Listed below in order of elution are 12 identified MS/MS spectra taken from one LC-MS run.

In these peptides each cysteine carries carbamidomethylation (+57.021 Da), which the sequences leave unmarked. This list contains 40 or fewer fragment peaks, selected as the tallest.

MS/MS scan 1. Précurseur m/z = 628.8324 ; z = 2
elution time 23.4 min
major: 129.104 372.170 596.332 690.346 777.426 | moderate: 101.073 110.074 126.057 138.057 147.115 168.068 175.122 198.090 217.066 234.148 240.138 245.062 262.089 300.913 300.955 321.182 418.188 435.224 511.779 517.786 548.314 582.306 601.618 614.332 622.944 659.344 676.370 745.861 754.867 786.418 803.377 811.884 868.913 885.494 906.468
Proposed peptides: {"YAHVATPQQNK": "firm, 99%"}
Protein match: DUF4430 domain-containing protein (RAK27_03985, A0AAW9JZR9)
Species: Carnobacterium maltaromaticum
Observed mass: 1255.650 Da
Annotated peaks:
* 101.073 = immonium Q
* 110.074 = immonium H
* 129.104 = y1-18
* 147.115 = y1
* 372.170 = b3
* 511.779 = y9(2+)
* 614.332 = y5
* 786.418 = y7
* 885.494 = y8

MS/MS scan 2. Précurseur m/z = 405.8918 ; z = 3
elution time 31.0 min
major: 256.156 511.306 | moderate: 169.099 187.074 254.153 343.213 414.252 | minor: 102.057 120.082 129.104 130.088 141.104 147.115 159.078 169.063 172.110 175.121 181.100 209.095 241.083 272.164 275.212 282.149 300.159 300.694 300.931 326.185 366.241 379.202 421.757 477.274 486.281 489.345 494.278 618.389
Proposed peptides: {"EPEEIETIKK": "good, 90%"}
Protein match: Xaa-Pro peptidase family protein (RAK27_06660, A0AAW9JXH0)
Species: Carnobacterium maltaromaticum
Observed mass: 1214.654 Da
Annotated peaks:
* 102.057 = a1
* 129.104 = y1-18
* 130.088 = y1-17
* 147.115 = y1
* 209.095 = b2-18
* 275.212 = y2
* 300.694 = y5-18(2+)
* 366.241 = y6(2+)
* 421.757 = y7-18(2+)
* 486.281 = y8-18(2+)
* 489.345 = y4
* 618.389 = y5

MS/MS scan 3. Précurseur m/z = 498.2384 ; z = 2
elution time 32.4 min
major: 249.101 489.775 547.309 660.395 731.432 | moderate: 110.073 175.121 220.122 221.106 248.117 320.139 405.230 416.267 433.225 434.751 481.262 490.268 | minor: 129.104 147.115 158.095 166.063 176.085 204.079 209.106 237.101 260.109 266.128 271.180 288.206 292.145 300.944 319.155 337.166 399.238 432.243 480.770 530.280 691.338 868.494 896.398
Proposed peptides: {"VDM[Oxidation]CVDLK": "good, 90%"}
Observed mass: 994.462 Da
Annotated peaks:
* 129.104 = y1-18
* 147.115 = y1
* 896.398 = y7

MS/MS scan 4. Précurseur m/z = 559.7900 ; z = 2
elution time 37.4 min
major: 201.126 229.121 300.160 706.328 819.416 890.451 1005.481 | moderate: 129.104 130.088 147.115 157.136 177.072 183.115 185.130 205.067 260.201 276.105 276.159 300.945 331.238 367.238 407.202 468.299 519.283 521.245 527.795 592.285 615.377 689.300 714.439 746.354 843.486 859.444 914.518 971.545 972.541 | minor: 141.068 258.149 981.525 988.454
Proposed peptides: {"IDALNANMEK": "good, 90%"}
Protein match: Tetratricopeptide repeat protein (RAK27_18480, A0AAW9K4B7)
Species: Carnobacterium maltaromaticum
Observed mass: 1117.565 Da
Annotated peaks:
* 129.104 = y1-18
* 130.088 = y1-17
* 147.115 = y1
* 157.136 = int(AL-28)
* 185.130 = int(AL)
* 201.126 = a2
* 229.121 = b2
* 258.149 = y2-18
* 276.159 = y2
* 300.160 = b3
* 407.202 = y3
* 521.245 = y4
* 592.285 = y5
* 689.300 = y6-17
* 706.328 = y6
* 819.416 = y7
* 890.451 = y8
* 988.454 = y9-17
* 1005.481 = y9
Probably mixed in: M[Oxidation]GAEVFHALK (2+, m/z 559.79): b2 205.067, y2 260.201, b3 276.105, y3 331.238, y4 468.299, y6 714.439, y7 843.486, y8 914.518, y9 971.545

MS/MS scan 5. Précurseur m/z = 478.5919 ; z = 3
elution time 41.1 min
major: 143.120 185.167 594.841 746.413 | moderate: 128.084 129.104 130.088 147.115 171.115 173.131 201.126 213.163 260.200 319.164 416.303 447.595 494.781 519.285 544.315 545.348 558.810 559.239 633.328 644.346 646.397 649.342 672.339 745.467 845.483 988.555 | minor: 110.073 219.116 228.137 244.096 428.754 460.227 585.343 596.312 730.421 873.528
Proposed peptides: {"DRETGLLNM[Oxidation]IQK": "good, 90%"}
Protein match: Lactonase family protein (RAK27_01420, A0AAW9JP01)
Species: Carnobacterium maltaromaticum
Observed mass: 1432.754 Da
Annotated peaks:
* 130.088 = y1-17
* 147.115 = y1
* 559.239 = b5
* 649.342 = y5
* 672.339 = b6

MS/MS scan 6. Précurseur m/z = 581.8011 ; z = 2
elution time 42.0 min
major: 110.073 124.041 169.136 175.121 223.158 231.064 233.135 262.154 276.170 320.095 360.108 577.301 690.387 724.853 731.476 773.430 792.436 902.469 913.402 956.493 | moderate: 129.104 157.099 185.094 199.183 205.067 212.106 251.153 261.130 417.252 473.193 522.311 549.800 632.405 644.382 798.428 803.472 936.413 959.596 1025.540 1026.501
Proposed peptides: {"M[Oxidation]IEENILER": "firm, 99%"}
Protein match: Glutamate dehydrogenase (gdhA, A0AAW9K6Q1)
Species: Carnobacterium maltaromaticum
Observed mass: 1161.588 Da
Annotated peaks:
* 175.121 = y1
* 233.135 = a2
* 261.130 = b2
* 417.252 = y3
* 549.800 = precursor-64(2+)
* 644.382 = y5
* 773.430 = y6
* 902.469 = y7
Probably mixed in: DDELITVDSR (2+, m/z 581.79): b2 231.064, y2 262.154, b3 360.108, b4 473.193, y5 577.301, y6 690.387, y7 803.472

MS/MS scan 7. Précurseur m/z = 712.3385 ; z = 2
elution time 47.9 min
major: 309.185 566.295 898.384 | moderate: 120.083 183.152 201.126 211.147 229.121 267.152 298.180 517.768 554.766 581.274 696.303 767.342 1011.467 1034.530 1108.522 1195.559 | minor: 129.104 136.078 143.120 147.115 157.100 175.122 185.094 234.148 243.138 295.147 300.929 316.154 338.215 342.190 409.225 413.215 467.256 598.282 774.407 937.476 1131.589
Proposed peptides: {"DISPLMADGDAYR": "firm, 99%"}
Protein match: Adenine phosphoribosyltransferase (apt, A0AAW9JNY2)
Species: Carnobacterium maltaromaticum
Observed mass: 1422.662 Da
Annotated peaks:
* 136.078 = immonium Y
* 157.100 = int(SP-28)
* 175.122 = y1
* 183.152 = int(PL-28)
* 185.094 = int(SP)
* 201.126 = a2
* 211.147 = int(PL)
* 229.121 = b2
* 298.180 = int(ISP)
* 316.154 = b3
* 342.190 = int(PLM)
* 409.225 = y3
* 554.766 = y10(2+)
* 581.274 = y5
* 598.282 = y11(2+)
* 696.303 = y6
* 767.342 = y7
* 898.384 = y8
* 1011.467 = y9
* 1108.522 = y10
* 1195.559 = y11

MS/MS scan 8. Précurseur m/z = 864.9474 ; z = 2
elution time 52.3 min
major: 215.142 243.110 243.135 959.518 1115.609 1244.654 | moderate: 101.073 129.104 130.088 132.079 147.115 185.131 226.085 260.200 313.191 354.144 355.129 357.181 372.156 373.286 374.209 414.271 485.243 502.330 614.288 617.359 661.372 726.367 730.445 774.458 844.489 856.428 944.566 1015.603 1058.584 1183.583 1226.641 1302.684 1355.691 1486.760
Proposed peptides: {"IENQEGVDNIDEILK": "firm, 99%"}
Observed mass: 1727.880 Da
Annotated peaks:
* 101.073 = immonium Q
* 129.104 = y1-18
* 130.088 = y1-17
* 147.115 = y1
* 215.142 = a2
* 243.110 = int(NQ)
* 243.135 = b2
* 260.200 = y2
* 354.144 = int(ENQ-18)
* 357.181 = b3
* 372.156 = int(ENQ)
* 373.286 = y3
* 485.243 = b4
* 502.330 = y4
* 614.288 = b5
* 617.359 = y5
* 730.445 = y6
* 844.489 = y7
* 856.428 = precursor-17(2+)
* 959.518 = y8
* 1058.584 = y9
* 1115.609 = y10
* 1226.641 = y11-18
* 1244.654 = y11
* 1355.691 = y12-17
* 1486.760 = y13

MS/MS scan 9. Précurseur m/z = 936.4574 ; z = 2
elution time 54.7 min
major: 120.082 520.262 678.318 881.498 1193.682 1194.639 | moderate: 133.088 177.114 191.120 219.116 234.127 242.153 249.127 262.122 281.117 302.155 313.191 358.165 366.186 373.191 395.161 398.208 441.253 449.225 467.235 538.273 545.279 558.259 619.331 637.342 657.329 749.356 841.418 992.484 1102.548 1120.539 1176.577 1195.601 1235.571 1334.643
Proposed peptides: {"AFFTAVDGADKAPSVNFD": "firm, 99%"}
Protein match: LemA family protein (RAK27_04945, A0AAW9JR53)
Species: Carnobacterium maltaromaticum
Observed mass: 1870.900 Da
Annotated peaks:
* 120.082 = immonium F
* 191.120 = a2
* 219.116 = b2
* 234.127 = int(NF-28)
* 249.127 = int(FT)
* 262.122 = int(NF)
* 281.117 = y2
* 366.186 = b3
* 395.161 = y3
* 398.208 = int(PSVN)
* 449.225 = b4-18
* 467.235 = b4
* 520.262 = b5-18
* 538.273 = b5
* 545.279 = int(PSVNF)
* 619.331 = b6-18
* 637.342 = b6
* 678.318 = y6
* 749.356 = y7
* 992.484 = y9
* 1120.539 = y11
* 1176.577 = b12-18
* 1235.571 = y12
* 1334.643 = y13

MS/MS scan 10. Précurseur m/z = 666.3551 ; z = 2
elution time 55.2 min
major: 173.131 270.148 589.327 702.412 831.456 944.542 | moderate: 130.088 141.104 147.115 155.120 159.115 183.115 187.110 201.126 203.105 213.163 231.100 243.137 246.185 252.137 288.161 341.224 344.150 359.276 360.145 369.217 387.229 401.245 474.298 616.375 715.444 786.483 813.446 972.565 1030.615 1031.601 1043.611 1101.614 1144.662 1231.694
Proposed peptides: {"TEEWAVENLIK": "firm, 99%"}
Protein match: DnaD domain protein (RAK27_15720, A0AAW9JZM0)
Species: Carnobacterium maltaromaticum
Observed mass: 1330.696 Da
Annotated peaks:
* 130.088 = y1-17
* 147.115 = y1
* 203.105 = a2
* 231.100 = b2
* 360.145 = b3
* 616.375 = y5
* 715.444 = y6
* 786.483 = y7
* 972.565 = y8
* 1101.614 = y9

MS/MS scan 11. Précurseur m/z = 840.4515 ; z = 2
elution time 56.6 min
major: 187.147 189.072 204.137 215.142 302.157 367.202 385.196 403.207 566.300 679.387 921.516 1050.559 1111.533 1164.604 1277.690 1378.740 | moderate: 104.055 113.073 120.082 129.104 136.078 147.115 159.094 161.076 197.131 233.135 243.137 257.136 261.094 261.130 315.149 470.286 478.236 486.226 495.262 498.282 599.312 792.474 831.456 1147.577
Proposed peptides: {"GMLTINEELIAQYGK": "firm, 99%"}
Protein match: Cytochrome ubiquinol oxidase subunit I (RAK27_00755, A0AAW9JXV2)
Species: Carnobacterium maltaromaticum
Observed mass: 1678.888 Da
Annotated peaks:
* 104.055 = immonium M
* 129.104 = y1-18
* 136.078 = immonium Y
* 147.115 = y1
* 161.076 = a2
* 187.147 = int(LT-28)
* 189.072 = b2
* 197.131 = int(LT-18)
* 204.137 = y2
* 215.142 = int(LT)
* 243.137 = int(EL)
* 302.157 = b3
* 367.202 = y3
* 385.196 = b4-18
* 403.207 = b4
* 478.236 = y4-17
* 486.226 = int(INEE)
* 495.262 = y4
* 498.282 = b5-18
* 566.300 = y5
* 679.387 = y6
* 792.474 = y7
* 921.516 = y8
* 1050.559 = y9
* 1147.577 = y10-17
* 1164.604 = y10
* 1277.690 = y11
* 1378.740 = y12

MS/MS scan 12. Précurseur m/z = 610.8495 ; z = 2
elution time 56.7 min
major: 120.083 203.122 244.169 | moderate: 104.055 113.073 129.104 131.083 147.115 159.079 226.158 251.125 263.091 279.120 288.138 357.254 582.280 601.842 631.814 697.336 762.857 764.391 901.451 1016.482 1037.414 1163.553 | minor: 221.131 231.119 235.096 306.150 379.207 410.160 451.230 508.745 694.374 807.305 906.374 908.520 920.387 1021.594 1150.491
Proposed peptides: {"QAITLLMATMK": "good, 90%"}
Protein match: ABC transporter ATP-binding protein (RAK27_04430, A0AAW9JQN3)
Species: Carnobacterium maltaromaticum
Observed mass: 1219.684 Da
Annotated peaks:
* 104.055 = immonium M
* 147.115 = y1
* 379.207 = y3
* 601.842 = precursor-18(2+)
* 694.374 = y6
* 1021.594 = y9

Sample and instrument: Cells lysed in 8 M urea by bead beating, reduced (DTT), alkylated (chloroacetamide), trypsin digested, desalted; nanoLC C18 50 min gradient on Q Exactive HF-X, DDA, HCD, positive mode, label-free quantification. Conditions of this sample: material: bacterial cells; medium: meat simulation medium; time: exponential growth phase. Proteolysis was carried out with trypsin. Acquisition details: instrument Q Exactive HF-X, fragmentation HCD.